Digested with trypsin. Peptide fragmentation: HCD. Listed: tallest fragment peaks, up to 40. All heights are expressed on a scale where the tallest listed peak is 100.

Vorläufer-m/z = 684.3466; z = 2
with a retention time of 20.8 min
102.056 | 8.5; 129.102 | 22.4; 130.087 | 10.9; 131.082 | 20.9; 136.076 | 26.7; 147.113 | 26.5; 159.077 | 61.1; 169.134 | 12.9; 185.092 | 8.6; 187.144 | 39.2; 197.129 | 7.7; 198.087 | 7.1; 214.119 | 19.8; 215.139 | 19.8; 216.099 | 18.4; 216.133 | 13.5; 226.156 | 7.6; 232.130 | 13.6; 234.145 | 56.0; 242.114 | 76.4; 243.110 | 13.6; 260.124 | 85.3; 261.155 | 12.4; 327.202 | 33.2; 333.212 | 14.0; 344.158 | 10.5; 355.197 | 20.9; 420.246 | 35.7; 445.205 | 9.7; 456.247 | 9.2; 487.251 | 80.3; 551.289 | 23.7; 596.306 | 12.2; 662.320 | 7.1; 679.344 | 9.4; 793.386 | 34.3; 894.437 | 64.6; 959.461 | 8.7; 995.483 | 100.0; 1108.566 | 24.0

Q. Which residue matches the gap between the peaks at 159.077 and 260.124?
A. Taking the difference yields 101.047, in agreement with threonine (T), residue mass 101.048.

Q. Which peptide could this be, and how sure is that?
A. TGTLTTNQMSVSK [high, 99%]

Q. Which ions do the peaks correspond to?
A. y1-H2O (129.102), y1-NH3 (130.087), a2 (131.082), y1 (147.113), b2 (159.077), int TL-CO (187.144), int TL-H2O (197.129), int TN-H2O (198.087), int TL (215.139), int TN (216.099), y2-H2O (216.133), a3 (232.130), y2 (234.145), b3-H2O (242.114), int NQ (243.110), b3 (260.124), y3 (333.212), int TNQ (344.158), b4-H2O (355.197), y4 (420.246), int TTNQ (445.205), b5-H2O (456.247), y5 (551.289), y11-H2O++ (596.306), y6-NH3 (662.320), y6 (679.344), y7 (793.386), y8 (894.437), y9 (995.483), y10 (1108.566)

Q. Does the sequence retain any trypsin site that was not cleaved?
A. The peptide contains none.

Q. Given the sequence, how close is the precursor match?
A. Compared with the calculated m/z (684.3454), the error amounts to +1.8 ppm.

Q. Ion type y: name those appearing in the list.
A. y1, y2, y3, y4, y5, y6, y7, y8, y9 and y10.